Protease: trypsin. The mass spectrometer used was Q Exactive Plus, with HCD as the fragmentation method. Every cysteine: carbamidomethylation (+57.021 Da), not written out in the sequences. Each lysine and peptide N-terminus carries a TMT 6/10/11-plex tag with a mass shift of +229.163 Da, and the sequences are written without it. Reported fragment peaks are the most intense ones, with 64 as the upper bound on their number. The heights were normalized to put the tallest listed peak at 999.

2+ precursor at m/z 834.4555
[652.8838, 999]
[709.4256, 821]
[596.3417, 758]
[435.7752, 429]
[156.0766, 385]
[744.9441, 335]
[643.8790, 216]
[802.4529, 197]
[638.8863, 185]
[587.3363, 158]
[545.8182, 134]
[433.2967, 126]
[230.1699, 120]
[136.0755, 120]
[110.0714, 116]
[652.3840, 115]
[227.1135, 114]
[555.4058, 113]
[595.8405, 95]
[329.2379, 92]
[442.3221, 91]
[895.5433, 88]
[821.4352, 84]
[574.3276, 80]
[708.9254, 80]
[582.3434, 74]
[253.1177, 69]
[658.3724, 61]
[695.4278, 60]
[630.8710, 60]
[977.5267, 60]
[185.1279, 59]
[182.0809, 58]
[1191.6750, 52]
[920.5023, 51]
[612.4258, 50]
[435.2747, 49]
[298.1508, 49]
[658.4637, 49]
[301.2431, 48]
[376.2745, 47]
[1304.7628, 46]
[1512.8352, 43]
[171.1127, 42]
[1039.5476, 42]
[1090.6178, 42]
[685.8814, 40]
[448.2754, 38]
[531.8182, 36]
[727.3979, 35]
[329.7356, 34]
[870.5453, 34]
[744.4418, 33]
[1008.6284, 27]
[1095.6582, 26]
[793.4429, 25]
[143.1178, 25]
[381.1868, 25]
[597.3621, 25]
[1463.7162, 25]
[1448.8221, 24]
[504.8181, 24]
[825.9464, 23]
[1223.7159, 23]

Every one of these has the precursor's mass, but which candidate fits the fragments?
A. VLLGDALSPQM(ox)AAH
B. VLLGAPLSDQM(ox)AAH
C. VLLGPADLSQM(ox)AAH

C, that is, VLLGPADLSQM(ox)AAH. How many b and y ions match? 10 for A, 10 for B and 12 for C.

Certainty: confident, 99%
Fragment ions: 156.0766 = y1, 227.1135 = y2, 298.1508 = y3, 329.2379 = b1, 442.3221 = b2, 555.4058 = b3, 612.4258 = b4, 895.5433 = b7, 1008.6284 = b8, 1095.6582 = b9, 1223.7159 = b10, 1512.8352 = b13, 381.1868 = y4-CH4SO, 1448.8221 = b13-CH4SO, 301.2431 = a1, 802.4529 = precursor-CH4SO 2+, 825.9464 = precursor-NH3 2+, 110.0714 = H immonium, 230.1699 = tag ion